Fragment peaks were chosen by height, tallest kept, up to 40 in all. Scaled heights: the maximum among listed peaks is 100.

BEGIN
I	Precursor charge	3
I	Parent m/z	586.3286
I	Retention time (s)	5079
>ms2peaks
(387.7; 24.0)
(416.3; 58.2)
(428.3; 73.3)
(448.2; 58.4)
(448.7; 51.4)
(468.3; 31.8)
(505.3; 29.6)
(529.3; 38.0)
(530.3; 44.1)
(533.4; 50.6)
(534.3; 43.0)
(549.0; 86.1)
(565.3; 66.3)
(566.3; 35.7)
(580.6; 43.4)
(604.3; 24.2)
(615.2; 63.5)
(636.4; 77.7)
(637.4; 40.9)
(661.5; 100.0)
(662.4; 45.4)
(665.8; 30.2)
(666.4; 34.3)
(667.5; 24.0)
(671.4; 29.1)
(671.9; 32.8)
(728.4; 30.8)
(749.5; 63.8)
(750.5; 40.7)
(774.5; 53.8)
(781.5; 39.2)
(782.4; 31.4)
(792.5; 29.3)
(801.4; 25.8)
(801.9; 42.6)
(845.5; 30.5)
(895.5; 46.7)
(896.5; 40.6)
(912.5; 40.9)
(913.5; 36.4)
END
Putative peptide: (+304.21)-LDQLAMDHLLGAR
Conf.: almost certain
Modified residues: a TMTpro tag on the N-terminus; Calculated mass: 1755.9626 Da; Precursor error: +0.8 ppm; Share of listed intensity explained: 45%; Bond coverage: 9 of 12; Residues whose order the peaks leave open: L1-D2, G11-R13
Fragment assignments: 387.7 -> b4++; 416.3 -> y4; 505.3 -> a2; 529.3 -> y5; 533.4 -> b2; 549.0 -> y10++; 580.6 -> p-H2O+++; 615.2 -> b8++; 661.5 -> b3; 662.4 -> b3 isotope; 666.4 -> y6; 671.4 -> b9++; 728.4 -> b10++; 774.5 -> b4; 781.5 -> y7; 845.5 -> b5; 912.5 -> y8

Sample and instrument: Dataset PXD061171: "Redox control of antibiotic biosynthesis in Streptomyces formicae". Source organism: Streptomyces formicae. Conditions of this sample: material: whole-cell biomass; medium: SFM agar; time: 5 days growth. Cleavage enzyme: trypsin. Fragment spectra were generated by CID and measured on Orbitrap Eclipse. Expect fragment mass errors of up to 0.5 m/z.